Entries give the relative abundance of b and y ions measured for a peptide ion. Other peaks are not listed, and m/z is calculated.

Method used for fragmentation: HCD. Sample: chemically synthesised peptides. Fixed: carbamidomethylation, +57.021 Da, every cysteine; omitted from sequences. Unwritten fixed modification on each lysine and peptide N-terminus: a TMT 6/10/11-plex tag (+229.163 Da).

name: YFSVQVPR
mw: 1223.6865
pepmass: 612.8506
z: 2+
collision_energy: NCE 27
m_z: [393.2336, 854.4610, 272.1717, 953.5294, 832.4676, 175.1190, 685.3992, 726.4024, 627.3340, 540.3019, 598.3671, 371.2401, 499.2987, 1050.5822]
I: [999, 862, 725, 725, 607, 509, 392, 392, 372, 313, 235, 157, 137, 98]
label: ["b1", "b5", "y2", "b6", "y7", "y1", "y6", "b4", "b3", "b2", "y5", "y3", "y4", "b7"]

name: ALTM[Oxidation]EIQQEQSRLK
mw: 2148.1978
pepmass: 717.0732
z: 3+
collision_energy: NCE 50
m_z: [301.2073, 376.2757, 414.2914, 515.3391, 489.3598, 1117.6527, 1245.7113, 430.7794, 860.5515, 989.5941, 791.4171, 732.4929, 662.3745, 744.4226, 366.7501, 559.3300, 679.9013]
I: [999, 460, 450, 400, 270, 70, 70, 60, 60, 60, 50, 40, 30, 30, 20, 20, 20]
label: ["b1", "y1", "b2", "b3", "y2", "y7", "y8", "y5^2", "y5", "y6", "b5", "y4", "b4", "y10^2", "y4^2", "y7^2", "y9^2"]

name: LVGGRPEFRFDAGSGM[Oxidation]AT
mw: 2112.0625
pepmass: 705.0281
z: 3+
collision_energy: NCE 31
m_z: [356.7370, 752.4171, 469.7847, 120.0655, 343.2543, 191.1026, 610.2501, 621.3694, 442.3227, 888.4731, 556.3656, 1401.6104, 338.1380, 885.9150, 1175.5150, 694.9036, 816.4464, 859.9624, 961.9908, 395.1595, 499.3441, 543.3189]
I: [999, 692, 415, 215, 215, 200, 138, 108, 92, 92, 61, 61, 46, 46, 46, 31, 31, 31, 31, 15, 15, 15]
label: ["b5^2", "b11^2", "b7^2", "y1", "b1", "y2", "y7", "b9^2", "b2", "b15^2", "b4", "y13", "y3", "y17^2", "y11", "b10^2", "b13^2", "b14^2", "b16^2", "y4", "b3", "b8^2"]

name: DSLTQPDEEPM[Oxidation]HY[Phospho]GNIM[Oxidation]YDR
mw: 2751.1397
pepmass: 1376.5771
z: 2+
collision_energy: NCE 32
m_z: [774.4195, 986.4992, 175.1190, 1244.5844, 345.1971, 646.3609, 545.3132, 1115.5417, 432.2292, 1508.5698, 453.2092, 290.1459, 600.2446, 884.3931, 1127.4227, 1204.4822, 1264.4817, 989.8710, 1978.7347]
I: [999, 669, 490, 420, 400, 390, 260, 200, 140, 120, 80, 70, 70, 70, 70, 60, 60, 50, 50]
label: ["b5", "b7", "y1", "b9", "b1", "b4", "b3", "b8", "b2", "y11", "y3", "y2", "y4", "y7", "y8", "y19^2", "y9", "y15^2", "y15"]

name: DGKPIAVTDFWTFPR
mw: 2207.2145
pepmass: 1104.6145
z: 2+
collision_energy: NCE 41
m_z: [853.4355, 678.4004, 759.4765, 272.1717, 345.1971, 402.2186, 419.2401, 175.1190, 751.9346, 1449.7526, 1355.7935, 570.3631, 520.2878, 969.6133, 1040.6505, 932.5196, 706.3671, 856.5293, 1239.6157]
I: [999, 769, 380, 300, 280, 240, 230, 200, 180, 140, 120, 100, 90, 90, 90, 80, 70, 60, 40]
label: ["y6", "b9^2", "b3", "y2", "b1", "b2", "y3", "y1", "b10^2", "y12", "b9", "b7^2", "y4", "b5", "b6", "y14^2", "y5", "b4", "y10"]

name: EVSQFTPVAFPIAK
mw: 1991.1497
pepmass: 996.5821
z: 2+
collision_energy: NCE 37
m_z: [657.4497, 921.4879, 673.3718, 359.2128, 820.4402, 447.3128, 376.2757, 1071.6764, 458.2812, 804.5181, 545.3132, 875.5552, 1188.6462, 1117.6091, 1335.7146, 1172.7241, 560.3969, 1319.7925, 1534.8831, 1018.5406, 1447.8511, 1545.8514, 1633.9515]
I: [999, 529, 480, 470, 450, 410, 350, 330, 300, 280, 240, 200, 180, 150, 100, 70, 40, 40, 30, 20, 10, 10, 10]
label: ["y4", "b6", "b4", "b1", "b5", "y2", "y1", "y8", "b2", "y5", "b3", "y6", "b9", "b8", "b10", "y9", "y3", "y10", "y12", "b7", "y11", "b12", "y13"]